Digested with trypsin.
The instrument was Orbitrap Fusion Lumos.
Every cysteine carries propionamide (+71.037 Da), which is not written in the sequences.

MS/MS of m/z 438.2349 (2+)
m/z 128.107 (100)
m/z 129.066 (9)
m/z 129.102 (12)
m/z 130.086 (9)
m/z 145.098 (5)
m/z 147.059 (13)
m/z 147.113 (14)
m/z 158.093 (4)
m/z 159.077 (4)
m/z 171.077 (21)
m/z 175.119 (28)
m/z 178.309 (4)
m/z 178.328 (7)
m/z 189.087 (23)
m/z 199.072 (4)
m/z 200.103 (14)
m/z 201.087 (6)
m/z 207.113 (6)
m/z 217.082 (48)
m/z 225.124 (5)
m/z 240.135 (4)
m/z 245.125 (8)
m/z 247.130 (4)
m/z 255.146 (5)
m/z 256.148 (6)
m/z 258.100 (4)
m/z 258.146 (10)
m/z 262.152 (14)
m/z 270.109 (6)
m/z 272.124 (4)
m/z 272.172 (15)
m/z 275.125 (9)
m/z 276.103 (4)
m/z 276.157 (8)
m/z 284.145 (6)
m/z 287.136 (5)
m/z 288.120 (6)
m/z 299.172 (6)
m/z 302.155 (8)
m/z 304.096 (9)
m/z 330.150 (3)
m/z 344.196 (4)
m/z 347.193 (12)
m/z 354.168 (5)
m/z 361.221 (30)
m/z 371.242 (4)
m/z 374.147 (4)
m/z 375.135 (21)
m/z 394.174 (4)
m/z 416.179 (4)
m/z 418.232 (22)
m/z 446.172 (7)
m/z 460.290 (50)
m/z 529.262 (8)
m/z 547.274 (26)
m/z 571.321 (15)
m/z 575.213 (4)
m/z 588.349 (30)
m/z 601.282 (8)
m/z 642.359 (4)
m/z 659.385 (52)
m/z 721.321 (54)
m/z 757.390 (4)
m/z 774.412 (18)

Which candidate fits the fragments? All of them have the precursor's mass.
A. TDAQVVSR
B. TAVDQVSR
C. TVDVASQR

Answer A: TDAQVVSR.

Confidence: 99%
Ions assigned: 158.093 y1-NH3+; 175.119 y1+; 189.087 a2+; 199.072 b2-H2O+; 200.103 internal-AQ; 217.082 b2+; 245.125 y2-NH3+; 262.152 y2+; 270.109 b3-H2O+; 288.120 b3+; 299.172 internal-AQV; 344.196 y3-NH3+; 361.221 y3+; 416.179 b4+; 460.290 y4+; 571.321 y5-NH3+; 588.349 y5+; 642.359 y6-NH3+; 659.385 y6+; 757.390 y7-NH3+; 774.412 y7+